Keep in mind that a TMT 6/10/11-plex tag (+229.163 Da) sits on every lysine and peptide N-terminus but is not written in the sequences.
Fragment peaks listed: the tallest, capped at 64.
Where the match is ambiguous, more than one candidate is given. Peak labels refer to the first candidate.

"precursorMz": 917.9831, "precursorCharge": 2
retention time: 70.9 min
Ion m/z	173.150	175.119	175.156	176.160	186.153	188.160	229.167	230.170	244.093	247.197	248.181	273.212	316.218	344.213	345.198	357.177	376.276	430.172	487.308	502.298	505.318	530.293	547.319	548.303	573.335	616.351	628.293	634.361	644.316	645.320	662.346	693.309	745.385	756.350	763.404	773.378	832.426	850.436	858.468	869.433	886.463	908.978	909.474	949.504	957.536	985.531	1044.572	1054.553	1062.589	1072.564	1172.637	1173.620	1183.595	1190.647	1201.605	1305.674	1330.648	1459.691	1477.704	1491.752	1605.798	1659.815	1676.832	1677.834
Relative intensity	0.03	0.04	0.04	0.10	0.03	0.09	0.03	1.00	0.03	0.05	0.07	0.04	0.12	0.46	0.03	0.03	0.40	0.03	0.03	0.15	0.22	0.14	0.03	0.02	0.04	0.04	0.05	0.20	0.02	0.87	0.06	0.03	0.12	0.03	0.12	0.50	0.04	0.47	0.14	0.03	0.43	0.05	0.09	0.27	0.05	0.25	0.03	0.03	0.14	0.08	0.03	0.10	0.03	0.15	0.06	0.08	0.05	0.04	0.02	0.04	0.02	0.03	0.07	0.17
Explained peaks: 376.276 = y1+ +K, 505.318 = y2+ +E, 634.361 = y3+ +E, 763.404 = y4+ +E, 850.436 = y5+ +S, 949.504 = y6+ +V, 1062.589 = y7+ +L, 1190.647 = y8+ +Q, 1305.674 = y9+ +D, 1491.752 = y10+ +W, 344.213 = b1+ +N, 530.293 = b2+ +W, 645.320 = b3+ +D, 773.378 = b4+ +Q, 886.463 = b5+ +L, 985.531 = b6+ +V, 1072.564 = b7+ +S, 1201.605 = b8+ +E, 1330.648 = b9+ +E, 1459.691 = b10+ +E, 487.308 = y2-H2O+, 616.351 = y3-H2O+, 832.426 = y5-H2O+, 1044.572 = y7-H2O+, 1172.637 = y8-H2O+, 1173.620 = y8-NH3+, 628.293 = b3-NH3+, 756.350 = b4-NH3+, 869.433 = b5-NH3+, 1054.553 = b7-H2O+, 1183.595 = b8-H2O+, 316.218 = a1+, 502.298 = a2+, 745.385 = a4+, 858.468 = a5+, 957.536 = a6+, 908.978 = prec-H2O++, 909.474 = prec-NH3++, 244.093 = internal DQ, 357.177 = internal DQL, 430.172 = internal WDQ, 230.170 = cleaved tag
Hits:
* NWDQLVSEEEK (prob. 0.99)
Mods: only the fixed ones; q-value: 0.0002; Neutral mass: 1833.952 Da

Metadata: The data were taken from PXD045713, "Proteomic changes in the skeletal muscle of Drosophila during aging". The material is from Drosophila melanogaster. Conditions of this sample: run type: fraction series; strain: w1118; material: thorax (skeletal muscle), male; mixed conditions: age 1 week and 8 weeks; fraction: 11. The digest was prepared with trypsin. The fragmentation method was HCD, and the measurements were made on Orbitrap Fusion.